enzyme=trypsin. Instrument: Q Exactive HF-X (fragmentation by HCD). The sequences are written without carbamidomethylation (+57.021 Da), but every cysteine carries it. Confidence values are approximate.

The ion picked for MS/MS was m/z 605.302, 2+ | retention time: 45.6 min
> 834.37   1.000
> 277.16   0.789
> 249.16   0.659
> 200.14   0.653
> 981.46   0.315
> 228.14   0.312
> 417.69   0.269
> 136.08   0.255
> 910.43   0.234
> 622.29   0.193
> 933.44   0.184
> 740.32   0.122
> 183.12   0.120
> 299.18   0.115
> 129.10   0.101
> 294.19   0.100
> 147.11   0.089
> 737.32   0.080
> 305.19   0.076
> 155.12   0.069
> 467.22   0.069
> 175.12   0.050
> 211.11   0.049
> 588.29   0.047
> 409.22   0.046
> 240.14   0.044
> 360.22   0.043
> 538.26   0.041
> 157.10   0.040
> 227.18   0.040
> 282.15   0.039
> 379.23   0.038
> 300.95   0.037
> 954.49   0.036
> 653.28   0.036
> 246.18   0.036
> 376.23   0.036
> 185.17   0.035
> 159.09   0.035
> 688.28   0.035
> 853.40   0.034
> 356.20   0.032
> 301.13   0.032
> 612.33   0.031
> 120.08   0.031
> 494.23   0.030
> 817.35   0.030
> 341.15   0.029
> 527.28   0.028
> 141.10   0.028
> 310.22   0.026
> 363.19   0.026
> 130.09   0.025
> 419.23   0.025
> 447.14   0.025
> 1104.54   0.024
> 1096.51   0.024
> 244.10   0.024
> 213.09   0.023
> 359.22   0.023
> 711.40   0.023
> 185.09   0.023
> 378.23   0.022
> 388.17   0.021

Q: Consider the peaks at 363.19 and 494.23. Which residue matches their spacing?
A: Spacing 131.04 -> methionine (M), residue mass 131.04.

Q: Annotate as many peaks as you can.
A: y_1 = 175.12 | y_3 = 363.19 | y_4 = 494.23 | y_5 = 622.29 | y_6 = 737.32 | y_7 = 834.37 | y_7++ = 417.69 | y_8 = 933.44 | y_8++ = 467.22 | y_9 = 1096.51 | b_2 = 277.16 | b_3 = 376.23 | y_7-NH3 = 817.35 | a_2 = 249.16 | int PD-CO = 185.09 | int PD = 213.09 | int DQ = 244.10 | int PDQ = 341.15 | Imm-Y = 136.08

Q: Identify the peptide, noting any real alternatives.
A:
1) LYVPDQMGMR | high

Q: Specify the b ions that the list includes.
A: b2 and b3.

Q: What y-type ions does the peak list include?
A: y1, y3, y4, y5, y6, y7, y8 and y9.

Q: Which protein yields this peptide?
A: Cell division protein FtsA (ftsA, A0AAW8RCV2, Carnobacterium divergens), residues 348 to 357; the same sequence is also encoded elsewhere (other genes: 1).